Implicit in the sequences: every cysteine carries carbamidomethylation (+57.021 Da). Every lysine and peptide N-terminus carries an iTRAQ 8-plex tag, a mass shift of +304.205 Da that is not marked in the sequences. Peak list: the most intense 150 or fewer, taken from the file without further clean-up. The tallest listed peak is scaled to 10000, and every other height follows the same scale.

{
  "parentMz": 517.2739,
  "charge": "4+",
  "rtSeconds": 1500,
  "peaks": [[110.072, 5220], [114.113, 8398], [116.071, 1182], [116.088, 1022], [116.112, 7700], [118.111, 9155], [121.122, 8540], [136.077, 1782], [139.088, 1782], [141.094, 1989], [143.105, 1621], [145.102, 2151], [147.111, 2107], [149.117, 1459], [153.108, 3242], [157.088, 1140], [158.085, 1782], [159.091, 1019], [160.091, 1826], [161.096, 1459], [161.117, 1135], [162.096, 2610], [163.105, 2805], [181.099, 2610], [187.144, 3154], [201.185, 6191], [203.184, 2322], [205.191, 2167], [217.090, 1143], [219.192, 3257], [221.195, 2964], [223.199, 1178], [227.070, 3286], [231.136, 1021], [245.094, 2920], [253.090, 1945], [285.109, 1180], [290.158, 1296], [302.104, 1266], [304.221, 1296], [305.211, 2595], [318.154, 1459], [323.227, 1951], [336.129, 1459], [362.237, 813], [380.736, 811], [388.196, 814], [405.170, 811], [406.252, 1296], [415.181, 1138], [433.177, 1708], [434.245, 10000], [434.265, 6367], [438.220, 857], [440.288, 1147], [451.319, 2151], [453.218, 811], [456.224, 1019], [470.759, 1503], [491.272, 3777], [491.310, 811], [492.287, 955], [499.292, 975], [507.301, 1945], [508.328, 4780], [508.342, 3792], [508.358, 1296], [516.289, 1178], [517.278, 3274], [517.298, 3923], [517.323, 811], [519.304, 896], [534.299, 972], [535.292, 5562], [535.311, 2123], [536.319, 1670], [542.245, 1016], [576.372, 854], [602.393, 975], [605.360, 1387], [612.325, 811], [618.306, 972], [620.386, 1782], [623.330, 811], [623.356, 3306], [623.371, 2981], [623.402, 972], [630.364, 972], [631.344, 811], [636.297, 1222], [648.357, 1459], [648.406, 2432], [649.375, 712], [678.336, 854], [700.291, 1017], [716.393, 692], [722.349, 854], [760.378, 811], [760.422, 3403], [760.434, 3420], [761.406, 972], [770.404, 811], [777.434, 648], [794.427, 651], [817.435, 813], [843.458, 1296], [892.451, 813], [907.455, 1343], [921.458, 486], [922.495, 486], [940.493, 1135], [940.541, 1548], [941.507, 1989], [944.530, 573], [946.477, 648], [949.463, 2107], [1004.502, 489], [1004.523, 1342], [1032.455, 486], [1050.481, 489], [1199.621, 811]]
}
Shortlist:
1. ETLEDGLPM[Oxidation]HDGK (0.99)
Mods: oxidation on M9
Calculated monoisotopic mass: 2065.0611 Da
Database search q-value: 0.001
Species: Felis catus
Precursor neutral mass: 2065.066 Da
Fragment annotation:
m/z 118.111: reporter
m/z 121.122: reporter
m/z 114.113: reporter
m/z 116.112: reporter
m/z 110.072: imm(H)
m/z 508.342: y2
m/z 760.422: y4
m/z 623.371: y3
m/z 305.211: intact tag
m/z 451.319: y1
m/z 535.311: b2
m/z 949.463: b6
m/z 507.301: a2
m/z 620.386: a3
m/z 605.360: y3-H2O
m/z 907.455: y5
m/z 1004.523: y6
m/z 843.458: y5-CH4SO
m/z 630.364: b3-H2O
m/z 722.349: b10²⁺
m/z 892.451: b5
m/z 491.310: y2-NH3
m/z 777.434: b4

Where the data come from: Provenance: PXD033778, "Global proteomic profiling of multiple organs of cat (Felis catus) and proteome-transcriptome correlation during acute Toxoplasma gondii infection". organism=Felis catus. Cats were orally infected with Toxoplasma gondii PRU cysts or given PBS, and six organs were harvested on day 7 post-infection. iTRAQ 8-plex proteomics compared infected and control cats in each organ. Sample details: time: 7 days post-infection. Digestion was done with trypsin. The spectra were recorded on TripleTOF 5600.